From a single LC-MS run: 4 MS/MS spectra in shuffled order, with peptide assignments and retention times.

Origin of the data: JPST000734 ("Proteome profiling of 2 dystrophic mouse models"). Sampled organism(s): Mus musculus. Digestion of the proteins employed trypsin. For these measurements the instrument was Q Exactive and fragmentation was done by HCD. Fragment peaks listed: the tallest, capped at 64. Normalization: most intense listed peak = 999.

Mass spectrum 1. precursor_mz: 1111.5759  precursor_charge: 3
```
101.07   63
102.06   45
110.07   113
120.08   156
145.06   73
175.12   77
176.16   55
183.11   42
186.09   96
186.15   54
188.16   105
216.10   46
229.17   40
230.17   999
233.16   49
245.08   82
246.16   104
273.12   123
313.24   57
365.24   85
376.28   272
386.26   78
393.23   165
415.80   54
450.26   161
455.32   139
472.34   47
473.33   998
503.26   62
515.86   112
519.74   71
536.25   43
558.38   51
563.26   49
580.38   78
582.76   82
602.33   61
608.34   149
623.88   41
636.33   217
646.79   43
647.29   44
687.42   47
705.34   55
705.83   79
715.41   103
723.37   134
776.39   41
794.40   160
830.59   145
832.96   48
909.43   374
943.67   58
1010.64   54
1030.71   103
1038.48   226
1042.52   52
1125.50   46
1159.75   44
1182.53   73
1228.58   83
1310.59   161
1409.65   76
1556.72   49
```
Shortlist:
#1 [TMT6plex]-YGWSADESGQVFIC[Carbamidomethyl]SQEESIK[TMT6plex]PK[TMT6plex]: 0.99
Assignments:
```
101.07   63 (imm Q)
102.06   45 (imm E)
110.07   113 (unknown)
120.08   156 (imm F)
145.06   73 (SG internal)
175.12   77 (unknown)
176.16   55 (unknown)
183.11   42 (unknown)
186.09   96 (GQ internal)
186.15   54 (unknown)
188.16   105 (unknown)
216.10   46 (SQ internal)
229.17   40 (unknown)
230.17   999 (tag ion)
233.16   49 (unknown)
245.08   82 (DE internal)
246.16   104 (unknown)
273.12   123 (SGQ internal)
313.24   57 (unknown)
365.24   85 (a1)
376.28   272 (y1)
386.26   78 (unknown)
393.23   165 (b1)
415.80   54 (y3++)
450.26   161 (b2)
455.32   139 (y2-H2O)
472.34   47 (y4++)
473.33   998 (y2)
503.26   62 (unknown)
515.86   112 (y5++)
519.74   71 (unknown)
536.25   43 (unknown)
558.38   51 (SIK[TMT6plex] internal)
563.26   49 (unknown)
580.38   78 (y6++)
582.76   82 (unknown)
602.33   61 (unknown)
608.34   149 (a3)
623.88   41 (unknown)
636.33   217 (b3)
646.79   43 (unknown)
647.29   44 (unknown)
687.42   47 (ESIK[TMT6plex] internal)
705.34   55 (unknown)
705.83   79 (unknown)
715.41   103 (unknown)
723.37   134 (b4)
776.39   41 (b5-H2O)
794.40   160 (b5)
830.59   145 (y3)
832.96   48 (unknown)
909.43   374 (b6)
943.67   58 (y4)
1010.64   54 (unknown)
1030.71   103 (y5)
1038.48   226 (b7)
1042.52   52 (unknown)
1125.50   46 (b8)
1159.75   44 (y6)
1182.53   73 (b9)
1228.58   83 (unknown)
1310.59   161 (b10)
1409.65   76 (b11)
1556.72   49 (b12)
```
Retention time: 49.3 min

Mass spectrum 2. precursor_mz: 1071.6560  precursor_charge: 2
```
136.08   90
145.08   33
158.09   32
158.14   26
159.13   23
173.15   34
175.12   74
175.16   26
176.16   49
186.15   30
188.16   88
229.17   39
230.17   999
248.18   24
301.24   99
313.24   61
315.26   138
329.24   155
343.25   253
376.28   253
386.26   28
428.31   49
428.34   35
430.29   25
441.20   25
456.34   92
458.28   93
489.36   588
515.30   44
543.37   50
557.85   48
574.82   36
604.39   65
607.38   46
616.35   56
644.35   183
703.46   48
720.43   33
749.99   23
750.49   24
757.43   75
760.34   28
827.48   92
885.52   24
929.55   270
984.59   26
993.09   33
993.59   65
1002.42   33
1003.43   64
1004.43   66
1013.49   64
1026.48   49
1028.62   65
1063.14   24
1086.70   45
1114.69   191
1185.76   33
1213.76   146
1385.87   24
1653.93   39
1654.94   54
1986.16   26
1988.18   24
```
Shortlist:
#1 [TMT6plex]-VEGEIK[TMT6plex]VPEVDIK[TMT6plex]: 0.99
Assignments:
```
136.08   90 (unknown)
145.08   33 (unknown)
158.09   32 (unknown)
158.14   26 (unknown)
159.13   23 (unknown)
173.15   34 (unknown)
175.12   74 (unknown)
175.16   26 (unknown)
176.16   49 (unknown)
186.15   30 (unknown)
188.16   88 (unknown)
229.17   39 (unknown)
230.17   999 (tag ion)
248.18   24 (unknown)
301.24   99 (a1)
313.24   61 (unknown)
315.26   138 (unknown)
329.24   155 (b1)
343.25   253 (unknown)
376.28   253 (y1)
386.26   28 (unknown)
428.31   49 (unknown)
428.34   35 (unknown)
430.29   25 (a2)
441.20   25 (PEVD internal)
456.34   92 (unknown)
458.28   93 (b2)
489.36   588 (y2)
515.30   44 (b3)
543.37   50 (unknown)
557.85   48 (b6++)
574.82   36 (unknown)
604.39   65 (y3)
607.38   46 (b7++)
616.35   56 (a4)
644.35   183 (b4)
703.46   48 (y4)
720.43   33 (b9++)
749.99   23 (y9++)
750.49   24 (y9++ isotope)
757.43   75 (b5)
760.34   28 (unknown)
827.48   92 (b11++)
885.52   24 (unknown)
929.55   270 (y6)
984.59   26 (unknown)
993.09   33 (unknown)
993.59   65 (unknown)
1002.42   33 (unknown)
1003.43   64 (unknown)
1004.43   66 (unknown)
1013.49   64 (unknown)
1026.48   49 (unknown)
1028.62   65 (y7)
1063.14   24 (precursor-NH3++)
1086.70   45 (a6)
1114.69   191 (b6)
1185.76   33 (a7)
1213.76   146 (b7)
1385.87   24 (y8)
1653.93   39 (unknown)
1654.94   54 (unknown)
1986.16   26 (unknown)
1988.18   24 (unknown)
```
Retention time: 47.2 min

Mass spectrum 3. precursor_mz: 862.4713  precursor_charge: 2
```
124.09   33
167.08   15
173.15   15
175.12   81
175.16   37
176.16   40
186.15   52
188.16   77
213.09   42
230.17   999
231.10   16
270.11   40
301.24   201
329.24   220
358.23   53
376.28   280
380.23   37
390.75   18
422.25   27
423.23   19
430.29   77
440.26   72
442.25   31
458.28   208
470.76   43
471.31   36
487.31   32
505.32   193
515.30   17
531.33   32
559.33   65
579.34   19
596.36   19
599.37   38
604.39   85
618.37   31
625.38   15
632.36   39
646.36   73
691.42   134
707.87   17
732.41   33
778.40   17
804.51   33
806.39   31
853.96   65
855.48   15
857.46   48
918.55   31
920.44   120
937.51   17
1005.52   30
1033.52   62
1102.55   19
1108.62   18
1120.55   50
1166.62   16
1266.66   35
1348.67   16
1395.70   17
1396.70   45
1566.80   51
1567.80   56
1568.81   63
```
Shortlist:
#1 [TMT6plex]-VETSC[Carbamidomethyl]NLSVEK[TMT6plex]: 0.99
Assignments:
```
124.09   33 (unknown)
167.08   15 (unknown)
173.15   15 (unknown)
175.12   81 (unknown)
175.16   37 (unknown)
176.16   40 (unknown)
186.15   52 (unknown)
188.16   77 (unknown)
213.09   42 (ET-H2O internal)
230.17   999 (tag ion)
231.10   16 (ET internal)
270.11   40 (unknown)
301.24   201 (a1)
329.24   220 (b1)
358.23   53 (unknown)
376.28   280 (y1)
380.23   37 (unknown)
390.75   18 (unknown)
422.25   27 (unknown)
423.23   19 (unknown)
430.29   77 (a2)
440.26   72 (unknown)
442.25   31 (unknown)
458.28   208 (b2)
470.76   43 (unknown)
471.31   36 (unknown)
487.31   32 (y2-H2O)
505.32   193 (y2)
515.30   17 (unknown)
531.33   32 (a3)
559.33   65 (b3)
579.34   19 (unknown)
596.36   19 (unknown)
599.37   38 (unknown)
604.39   85 (y3)
618.37   31 (a4)
625.38   15 (unknown)
632.36   39 (unknown)
646.36   73 (b4)
691.42   134 (y4)
707.87   17 (unknown)
732.41   33 (unknown)
778.40   17 (a5)
804.51   33 (y5)
806.39   31 (b5)
853.96   65 (precursor-NH3++)
855.48   15 (unknown)
857.46   48 (unknown)
918.55   31 (y6)
920.44   120 (b6)
937.51   17 (unknown)
1005.52   30 (a7)
1033.52   62 (b7)
1102.55   19 (b8-H2O)
1108.62   18 (unknown)
1120.55   50 (b8)
1166.62   16 (unknown)
1266.66   35 (y9)
1348.67   16 (b10)
1395.70   17 (y10)
1396.70   45 (unknown)
1566.80   51 (unknown)
1567.80   56 (unknown)
1568.81   63 (unknown)
```
Retention time: 35.7 min

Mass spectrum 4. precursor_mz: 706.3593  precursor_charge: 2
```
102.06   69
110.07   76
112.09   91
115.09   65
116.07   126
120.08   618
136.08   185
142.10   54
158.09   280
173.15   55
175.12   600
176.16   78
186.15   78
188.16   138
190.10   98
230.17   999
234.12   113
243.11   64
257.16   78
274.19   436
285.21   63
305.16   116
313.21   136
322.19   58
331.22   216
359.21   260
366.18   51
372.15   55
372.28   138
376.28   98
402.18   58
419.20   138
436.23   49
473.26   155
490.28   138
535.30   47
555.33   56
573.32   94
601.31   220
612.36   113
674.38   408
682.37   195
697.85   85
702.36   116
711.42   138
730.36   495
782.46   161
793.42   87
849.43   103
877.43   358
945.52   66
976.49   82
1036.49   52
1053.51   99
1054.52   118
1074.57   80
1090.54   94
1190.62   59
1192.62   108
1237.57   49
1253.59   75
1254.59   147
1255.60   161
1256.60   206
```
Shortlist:
#1 [TMT6plex]-ENQEFVNFR: 0.90
Assignments:
```
102.06   69 (imm E)
110.07   76 (unknown)
112.09   91 (imm R-NH3)
115.09   65 (unknown)
116.07   126 (unknown)
120.08   618 (imm F)
136.08   185 (unknown)
142.10   54 (unknown)
158.09   280 (y1-NH3)
173.15   55 (unknown)
175.12   600 (y1)
176.16   78 (unknown)
186.15   78 (unknown)
188.16   138 (unknown)
190.10   98 (unknown)
230.17   999 (tag ion)
234.12   113 (unknown)
243.11   64 (NQ internal)
257.16   78 (unknown)
274.19   436 (unknown)
285.21   63 (unknown)
305.16   116 (y2-NH3)
313.21   136 (unknown)
322.19   58 (y2)
331.22   216 (a1)
359.21   260 (b1)
366.18   51 (unknown)
372.15   55 (NQE internal)
372.28   138 (unknown)
376.28   98 (unknown)
402.18   58 (unknown)
419.20   138 (y3-NH3)
436.23   49 (y3)
473.26   155 (b2)
490.28   138 (unknown)
535.30   47 (y4)
555.33   56 (unknown)
573.32   94 (a3)
601.31   220 (b3)
612.36   113 (unknown)
674.38   408 (unknown)
682.37   195 (y5)
697.85   85 (precursor-NH3++)
702.36   116 (a4)
711.42   138 (unknown)
730.36   495 (b4)
782.46   161 (unknown)
793.42   87 (unknown)
849.43   103 (a5)
877.43   358 (b5)
945.52   66 (unknown)
976.49   82 (b6)
1036.49   52 (y8-NH3)
1053.51   99 (y8)
1054.52   118 (y8 isotope)
1074.57   80 (unknown)
1090.54   94 (b7)
1190.62   59 (unknown)
1192.62   108 (unknown)
1237.57   49 (unknown)
1253.59   75 (unknown)
1254.59   147 (unknown)
1255.60   161 (unknown)
1256.60   206 (unknown)
```
Retention time: 37.2 min